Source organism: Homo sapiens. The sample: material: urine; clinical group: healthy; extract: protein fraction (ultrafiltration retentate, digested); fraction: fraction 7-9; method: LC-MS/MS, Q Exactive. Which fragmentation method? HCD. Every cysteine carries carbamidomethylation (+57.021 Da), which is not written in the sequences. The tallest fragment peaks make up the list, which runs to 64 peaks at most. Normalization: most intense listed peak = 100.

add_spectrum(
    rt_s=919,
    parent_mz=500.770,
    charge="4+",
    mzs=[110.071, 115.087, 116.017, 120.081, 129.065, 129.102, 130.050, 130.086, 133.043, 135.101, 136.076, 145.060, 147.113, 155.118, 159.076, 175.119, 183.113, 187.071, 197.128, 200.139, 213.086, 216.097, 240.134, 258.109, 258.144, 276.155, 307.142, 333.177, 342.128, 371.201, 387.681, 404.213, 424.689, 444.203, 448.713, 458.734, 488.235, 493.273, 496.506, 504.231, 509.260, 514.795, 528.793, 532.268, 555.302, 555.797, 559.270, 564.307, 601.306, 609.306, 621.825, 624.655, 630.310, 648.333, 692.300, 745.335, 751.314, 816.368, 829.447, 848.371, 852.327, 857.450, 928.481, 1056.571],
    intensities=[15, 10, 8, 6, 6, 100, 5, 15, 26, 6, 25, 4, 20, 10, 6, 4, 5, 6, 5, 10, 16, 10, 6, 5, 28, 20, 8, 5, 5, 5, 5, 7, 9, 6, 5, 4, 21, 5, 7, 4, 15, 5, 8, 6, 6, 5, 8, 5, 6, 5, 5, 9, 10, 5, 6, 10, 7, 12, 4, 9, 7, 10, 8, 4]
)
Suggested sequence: KAAGSRDVSLAKADAAPDEK
Conf.: good
Mods: none
Calculated mass: 1999.0334 Da
Bonds covered: 11 of 19
Observed mass: 1999.051 Da
Labelled peaks: 129.102 y1-H2O | 258.144 y2-H2O | 488.235 y4 | 276.155 y2 | 147.113 y1 | 130.086 y1-NH3 | 816.368 y8 | 216.097 internal AGS | 745.335 y7 | 200.139 b2 | 630.310 y6 | 624.655 y19+++ | 307.142 y6-NH3++ | 528.793 b11++ | 559.270 y5 | 496.506 precursor-NH3++++ | 240.134 internal AAP | 258.109 internal ADA | 183.113 b2-NH3 | 493.273 b10++ | 342.128 internal PDE | 371.201 internal RDV | 555.797 y11-H2O++ | 1056.571 b11